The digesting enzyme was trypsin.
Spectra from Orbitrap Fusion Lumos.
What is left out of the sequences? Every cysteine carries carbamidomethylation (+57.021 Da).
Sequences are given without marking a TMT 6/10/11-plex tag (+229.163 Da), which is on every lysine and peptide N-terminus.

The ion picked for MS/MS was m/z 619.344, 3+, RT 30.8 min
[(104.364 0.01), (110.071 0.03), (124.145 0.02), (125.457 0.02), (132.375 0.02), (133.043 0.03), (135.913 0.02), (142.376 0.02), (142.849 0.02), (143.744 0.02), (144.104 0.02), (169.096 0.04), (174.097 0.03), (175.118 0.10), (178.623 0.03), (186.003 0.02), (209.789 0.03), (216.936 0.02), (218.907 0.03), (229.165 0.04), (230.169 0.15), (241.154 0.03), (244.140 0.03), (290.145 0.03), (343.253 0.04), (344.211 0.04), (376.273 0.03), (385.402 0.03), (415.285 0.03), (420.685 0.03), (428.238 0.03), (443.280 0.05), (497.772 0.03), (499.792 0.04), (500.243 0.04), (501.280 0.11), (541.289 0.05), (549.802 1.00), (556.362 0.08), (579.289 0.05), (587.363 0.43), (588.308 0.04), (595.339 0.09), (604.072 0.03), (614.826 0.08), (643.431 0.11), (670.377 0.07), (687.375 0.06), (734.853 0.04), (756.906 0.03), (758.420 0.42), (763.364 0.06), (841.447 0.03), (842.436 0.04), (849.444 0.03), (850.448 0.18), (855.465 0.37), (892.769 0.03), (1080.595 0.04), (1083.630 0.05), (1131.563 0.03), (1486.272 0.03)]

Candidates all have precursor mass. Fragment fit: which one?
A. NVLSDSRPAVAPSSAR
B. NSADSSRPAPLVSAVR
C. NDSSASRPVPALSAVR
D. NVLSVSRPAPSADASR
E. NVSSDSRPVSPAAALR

Chosen: A (NVLSDSRPAVAPSSAR).

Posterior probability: 0.99
Peak labels: 549.802 b(8)^2, 758.420 b(5), 855.465 y(9), 230.169 cleaved tag, 501.280 b(7)^2, 175.118 y(1), 556.362 b(3), 670.377 b(11)^2, 687.375 y(7), 541.289 b(8)-17^2, 443.280 b(2), 588.308 y(6), 169.096 internal-PA, 500.243 y(5)-17, 344.211 b(1), 1080.595 b(8)-18, 428.238 y(9)^2, 841.447 b(15)^2, 756.906 y(15)^2, 497.772 y(10)-17^2, 415.285 a(2), 244.140 internal-SR